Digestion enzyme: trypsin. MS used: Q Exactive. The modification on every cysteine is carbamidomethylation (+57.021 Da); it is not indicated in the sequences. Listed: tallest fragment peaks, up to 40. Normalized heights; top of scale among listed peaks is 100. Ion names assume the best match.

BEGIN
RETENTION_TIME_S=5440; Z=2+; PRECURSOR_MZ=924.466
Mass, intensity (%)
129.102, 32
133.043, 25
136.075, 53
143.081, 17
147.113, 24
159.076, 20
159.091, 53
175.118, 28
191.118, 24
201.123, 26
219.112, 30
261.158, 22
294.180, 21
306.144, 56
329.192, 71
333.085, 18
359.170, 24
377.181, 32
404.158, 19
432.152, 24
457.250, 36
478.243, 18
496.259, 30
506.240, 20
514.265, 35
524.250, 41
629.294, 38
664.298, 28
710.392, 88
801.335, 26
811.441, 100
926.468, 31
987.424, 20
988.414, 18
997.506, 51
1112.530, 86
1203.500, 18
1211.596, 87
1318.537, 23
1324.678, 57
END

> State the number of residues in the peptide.
Number of residues: 18.

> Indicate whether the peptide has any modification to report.
Negative.

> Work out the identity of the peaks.
* 175.118 = y1
* 329.192 = y3
* 457.250 = y4
* 710.392 = y7
* 811.441 = y8
* 926.468 = y9
* 997.506 = y10
* 1112.530 = y11
* 1211.596 = y12
* 1324.678 = y13
* 219.112 = b2
* 377.181 = b4
* 524.250 = b5
* 359.170 = b4-H2O
* 506.240 = b5-H2O
* 191.118 = a2
* 159.076 = int TG
* 261.158 = int FI
* 306.144 = int FTG

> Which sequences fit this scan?
AFTGFIVDADTPGVQPGR [confident]

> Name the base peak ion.
The m/z 811.441 peak is y8, meaning the last 8 residues (TPGVQPGR), charge 1+.

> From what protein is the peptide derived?
Medium-chain specific acyl-CoA dehydrogenase, mitochondrial (acadm, A2CG95), residues 223 to 240.

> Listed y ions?
y1, y3, y4, y7, y8, y9, y10, y11, y12 and y13.

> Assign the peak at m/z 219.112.
The signal at m/z 219.112 corresponds to b2, namely the first 2 residues (AF), charge 1+.